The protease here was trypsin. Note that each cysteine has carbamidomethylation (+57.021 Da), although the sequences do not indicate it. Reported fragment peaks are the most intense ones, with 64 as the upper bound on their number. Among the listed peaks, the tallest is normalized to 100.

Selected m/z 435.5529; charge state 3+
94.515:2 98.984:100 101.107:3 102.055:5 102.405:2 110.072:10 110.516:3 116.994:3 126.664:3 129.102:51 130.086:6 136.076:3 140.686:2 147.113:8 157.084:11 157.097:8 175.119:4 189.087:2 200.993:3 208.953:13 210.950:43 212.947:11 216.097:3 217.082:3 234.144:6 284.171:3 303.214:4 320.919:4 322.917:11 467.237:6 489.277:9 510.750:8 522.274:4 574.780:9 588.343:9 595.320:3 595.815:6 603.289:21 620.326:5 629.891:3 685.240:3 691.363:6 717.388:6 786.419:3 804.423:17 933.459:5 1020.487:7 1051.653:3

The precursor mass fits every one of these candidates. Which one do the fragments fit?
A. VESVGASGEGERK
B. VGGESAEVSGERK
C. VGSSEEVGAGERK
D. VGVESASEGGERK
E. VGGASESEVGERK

Choice E (VGGASESEVGERK). Matched b and y ions per candidate: 4 for A, 7 for B, 6 for C, 6 for D and 13 for E.

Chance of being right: 99%
Explained peaks: 101.107 = K immonium; 102.055 = E immonium; 129.102 = a_2; 130.086 = y_1-NH3; 147.113 = y_1; 157.097 = b_2; 216.097 = internal-GAS; 303.214 = y_2; 467.237 = y_8++; 489.277 = y_4; 510.750 = y_9++; 574.780 = y_11++; 588.343 = y_5; 603.289 = y_12++; 717.388 = y_6; 786.419 = y_7-H2O; 804.423 = y_7; 933.459 = y_8; 1020.487 = y_9